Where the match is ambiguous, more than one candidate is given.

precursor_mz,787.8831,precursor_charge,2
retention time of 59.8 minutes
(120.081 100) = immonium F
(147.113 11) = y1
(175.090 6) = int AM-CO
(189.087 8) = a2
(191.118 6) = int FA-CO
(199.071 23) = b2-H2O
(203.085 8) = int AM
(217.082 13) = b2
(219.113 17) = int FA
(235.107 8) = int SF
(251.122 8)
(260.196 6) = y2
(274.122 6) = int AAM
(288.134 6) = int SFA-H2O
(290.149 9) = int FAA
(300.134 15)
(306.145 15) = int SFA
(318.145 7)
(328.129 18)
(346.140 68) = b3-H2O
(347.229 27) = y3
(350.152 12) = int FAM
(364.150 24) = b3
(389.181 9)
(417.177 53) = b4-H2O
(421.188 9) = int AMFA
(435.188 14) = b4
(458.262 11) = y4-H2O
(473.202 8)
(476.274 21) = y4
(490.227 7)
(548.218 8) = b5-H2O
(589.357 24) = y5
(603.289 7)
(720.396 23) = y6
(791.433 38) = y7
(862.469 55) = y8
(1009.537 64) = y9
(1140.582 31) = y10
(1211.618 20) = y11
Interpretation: ESFAMFAAMLESLK
Est. probability: 99%
PTMs: none
Elemental formula: C71H111N15O21S2
Explained intensity: 90%
Residues the ladder does not order: E1-S2

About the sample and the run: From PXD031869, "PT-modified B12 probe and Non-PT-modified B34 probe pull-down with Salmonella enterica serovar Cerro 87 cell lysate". The analysed material came from Salmonella enterica subsp. enterica serovar Cerro. Experimental condition: strain: Cerro 87; material: cell lysate pull-down; medium: LB; treatment: PT-modified DNA probe B12 pull-down. Proteins were digested with trypsin. MS used: Q Exactive.